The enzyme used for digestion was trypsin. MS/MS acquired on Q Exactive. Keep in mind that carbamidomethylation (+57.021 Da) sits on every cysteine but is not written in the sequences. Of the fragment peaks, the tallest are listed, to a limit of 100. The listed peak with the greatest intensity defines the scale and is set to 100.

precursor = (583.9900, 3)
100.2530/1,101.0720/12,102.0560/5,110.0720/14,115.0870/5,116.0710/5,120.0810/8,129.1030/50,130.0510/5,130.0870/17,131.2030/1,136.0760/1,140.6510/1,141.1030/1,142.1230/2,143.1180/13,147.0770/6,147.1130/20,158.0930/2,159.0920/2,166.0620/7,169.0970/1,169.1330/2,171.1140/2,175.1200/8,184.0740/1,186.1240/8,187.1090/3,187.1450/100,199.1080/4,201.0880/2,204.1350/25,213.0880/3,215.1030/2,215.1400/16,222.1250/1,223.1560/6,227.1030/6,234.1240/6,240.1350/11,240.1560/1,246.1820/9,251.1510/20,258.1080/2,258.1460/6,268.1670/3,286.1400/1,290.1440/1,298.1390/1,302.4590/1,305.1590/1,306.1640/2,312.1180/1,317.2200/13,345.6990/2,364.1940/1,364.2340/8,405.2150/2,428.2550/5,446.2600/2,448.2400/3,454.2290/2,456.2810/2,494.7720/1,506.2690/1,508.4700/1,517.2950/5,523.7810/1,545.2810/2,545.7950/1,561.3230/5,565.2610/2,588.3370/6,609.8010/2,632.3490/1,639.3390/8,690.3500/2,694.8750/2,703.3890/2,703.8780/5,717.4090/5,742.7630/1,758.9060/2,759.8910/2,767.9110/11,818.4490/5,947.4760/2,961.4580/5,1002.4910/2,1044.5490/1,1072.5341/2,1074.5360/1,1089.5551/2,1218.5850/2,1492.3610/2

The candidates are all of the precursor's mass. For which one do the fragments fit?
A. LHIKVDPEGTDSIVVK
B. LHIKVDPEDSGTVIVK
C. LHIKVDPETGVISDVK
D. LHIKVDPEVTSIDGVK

Option C. For the b and y ions, the match counts are 7 for A, 6 for B, 11 for C and 6 for D.

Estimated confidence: probable
Peak identities:
147.1130: y1 +K
246.1820: y2 +V
448.2400: y4 +SD
561.3230: y5 +I
717.4090: y7 +GV
818.4490: y8 +T
1044.5490: y10 +PE
251.1510: b2 +LH
364.2340: b3 +I
517.2950: b9^2
545.7950: b10^2 +G
129.1030: y1-H2O
130.0870: y1-NH3
223.1560: a2
240.1350: int(TGV-H2O)
258.1460: int(TGV)
456.2810: int(IKVD)
102.0560: E immonium
110.0720: H immonium